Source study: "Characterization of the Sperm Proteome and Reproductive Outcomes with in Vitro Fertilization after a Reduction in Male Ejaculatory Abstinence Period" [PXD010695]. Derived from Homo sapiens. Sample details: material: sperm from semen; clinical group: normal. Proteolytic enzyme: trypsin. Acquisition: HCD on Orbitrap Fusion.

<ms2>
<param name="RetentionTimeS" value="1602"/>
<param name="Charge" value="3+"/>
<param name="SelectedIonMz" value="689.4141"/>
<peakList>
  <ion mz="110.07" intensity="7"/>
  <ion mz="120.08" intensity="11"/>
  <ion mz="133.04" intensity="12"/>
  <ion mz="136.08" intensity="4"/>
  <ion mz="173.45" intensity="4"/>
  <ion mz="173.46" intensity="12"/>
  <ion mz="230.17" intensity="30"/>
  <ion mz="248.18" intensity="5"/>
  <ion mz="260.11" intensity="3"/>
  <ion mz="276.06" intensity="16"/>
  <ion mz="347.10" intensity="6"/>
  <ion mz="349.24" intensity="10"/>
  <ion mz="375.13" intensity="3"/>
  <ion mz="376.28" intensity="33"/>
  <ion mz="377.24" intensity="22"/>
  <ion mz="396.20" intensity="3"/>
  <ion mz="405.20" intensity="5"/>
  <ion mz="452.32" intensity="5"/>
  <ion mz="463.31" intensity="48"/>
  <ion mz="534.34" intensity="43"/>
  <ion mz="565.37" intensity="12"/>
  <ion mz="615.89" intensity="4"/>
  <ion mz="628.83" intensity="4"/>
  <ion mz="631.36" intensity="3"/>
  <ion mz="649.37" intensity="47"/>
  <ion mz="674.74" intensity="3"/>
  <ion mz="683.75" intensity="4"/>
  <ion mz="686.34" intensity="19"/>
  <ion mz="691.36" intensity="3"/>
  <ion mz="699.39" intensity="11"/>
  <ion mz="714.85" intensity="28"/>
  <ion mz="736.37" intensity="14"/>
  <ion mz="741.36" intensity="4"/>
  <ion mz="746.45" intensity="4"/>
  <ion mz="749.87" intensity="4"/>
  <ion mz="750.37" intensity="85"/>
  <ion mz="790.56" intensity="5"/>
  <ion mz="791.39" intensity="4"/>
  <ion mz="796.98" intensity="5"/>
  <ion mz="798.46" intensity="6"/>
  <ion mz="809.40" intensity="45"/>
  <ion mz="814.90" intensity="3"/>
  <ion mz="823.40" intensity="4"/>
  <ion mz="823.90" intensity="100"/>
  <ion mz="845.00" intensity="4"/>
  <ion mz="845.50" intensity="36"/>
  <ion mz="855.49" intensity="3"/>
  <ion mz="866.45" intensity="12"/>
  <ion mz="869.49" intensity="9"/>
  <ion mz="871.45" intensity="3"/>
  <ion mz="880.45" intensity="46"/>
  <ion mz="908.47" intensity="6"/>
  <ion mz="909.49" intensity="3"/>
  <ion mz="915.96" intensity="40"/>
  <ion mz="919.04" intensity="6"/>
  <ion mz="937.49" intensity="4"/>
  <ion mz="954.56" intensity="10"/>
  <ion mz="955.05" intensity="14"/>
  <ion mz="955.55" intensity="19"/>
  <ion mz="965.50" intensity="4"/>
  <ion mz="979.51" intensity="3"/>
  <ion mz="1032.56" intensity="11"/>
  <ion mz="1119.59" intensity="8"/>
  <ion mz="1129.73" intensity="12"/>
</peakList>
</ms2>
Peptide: (tmt)-FPTGGFTPEIGK(tmt)K(tmt) (confidence 99%)
Mods: a TMT 6/10/11-plex tag on the N-terminus, a TMT 6/10/11-plex tag on K12 and a TMT 6/10/11-plex tag on K13; Theoretical neutral mass: 2065.2180 Da; Precursor error: +1.2 ppm; Bonds covered: 8 of 12; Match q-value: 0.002; Protein: Sperm equatorial segment protein 1 (SPESP1, Q6UW49); Protein positions: 101-113; Peptide ends: one end was not made by the enzyme; Residues the ladder does not order: G4-F6, P8-E9, G11-K12
Ions assigned:
120.08: immonium F
230.17: intact tag
349.24: a1
376.28: y1
377.24: b1
452.32: y4++
565.37: y6++
615.89: y7++
746.45: y10++
790.56: y3
796.98: y11++
845.50: y12++
937.49: b7
1129.73: y6